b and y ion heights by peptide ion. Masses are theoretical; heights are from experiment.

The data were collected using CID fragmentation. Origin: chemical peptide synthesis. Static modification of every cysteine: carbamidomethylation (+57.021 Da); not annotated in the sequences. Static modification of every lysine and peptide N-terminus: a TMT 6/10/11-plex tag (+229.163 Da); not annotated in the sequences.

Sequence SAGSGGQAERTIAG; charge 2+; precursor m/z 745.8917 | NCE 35
317.202 ... 40 (b1)
361.208 ... 7 (y4)
388.239 ... 29 (b2)
445.261 ... 20 (b3)
517.309 ... 76 (y5)
532.293 ... 31 (b4)
552.276 ... 18 (y12++)
565.791 ... 100 (b10++)
587.794 ... 4 (y13++)
589.314 ... 22 (b5)
616.315 ... 91 (b11++)
646.352 ... 27 (y6)
672.857 ... 36 (b12++)
717.389 ... 31 (y7)
774.394 ... 44 (b7)
845.448 ... 33 (y8)
902.469 ... 7 (y9)
959.490 ... 20 (y10)
974.474 ... 53 (b9)
1046.522 ... 13 (y11)
1103.544 ... 22 (y12)
1174.581 ... 16 (y13)

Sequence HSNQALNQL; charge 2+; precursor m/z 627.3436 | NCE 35
260.160 ... 1 (y2)
367.229 ... 1 (b1)
374.203 ... 4 (y3)
384.204 ... 5 (b5++)
440.746 ... 3 (b6++)
454.261 ... 1 (b2)
487.287 ... 2 (y4)
497.767 ... 9 (b7++)
558.325 ... 2 (y5)
561.796 ... 100 (b8++)
568.304 ... 2 (b3)
696.363 ... 4 (b4)
767.400 ... 6 (b5)
880.484 ... 17 (b6)
994.527 ... 7 (b7)

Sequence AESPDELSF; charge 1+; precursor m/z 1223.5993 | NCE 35
430.250 ... 22 (b2)
517.282 ... 29 (b3)
614.335 ... 1 (b4)
707.325 ... 5 (y6)
729.362 ... 100 (b5)
794.357 ... 2 (y7)
858.404 ... 81 (b6)
923.399 ... 1 (y8)
971.488 ... 83 (b7)
1058.520 ... 49 (b8)

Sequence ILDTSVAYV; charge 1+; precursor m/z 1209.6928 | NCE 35
343.254 ... 1 (b1)
456.338 ... 5 (b2)
571.365 ... 34 (b3)
672.413 ... 12 (b4)
759.445 ... 31 (b5)
858.513 ... 48 (b6)
929.551 ... 100 (b7)
1092.614 ... 80 (b8)

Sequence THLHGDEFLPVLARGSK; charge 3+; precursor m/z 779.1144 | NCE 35
331.218 ... 2 (b1)
376.276 ... 8 (y1)
445.738 ... 2 (b6++)
468.277 ... 4 (b2)
510.259 ... 2 (b7++)
520.329 ... 4 (y3)
528.840 ... 2 (y8++)
581.361 ... 6 (b3)
583.793 ... 6 (b8++)
585.382 ... 4 (y9++)
640.335 ... 6 (b9++)
658.916 ... 8 (y10++)
718.420 ... 4 (b4)
723.438 ... 14 (y11++)
747.467 ... 10 (y5)
809.462 ... 12 (y13++)
877.991 ... 100 (y14++)
890.468 ... 8 (b6)
908.507 ... 2 (b14++)
934.533 ... 4 (y15++)
1003.063 ... 8 (y16++)
1056.673 ... 6 (y8)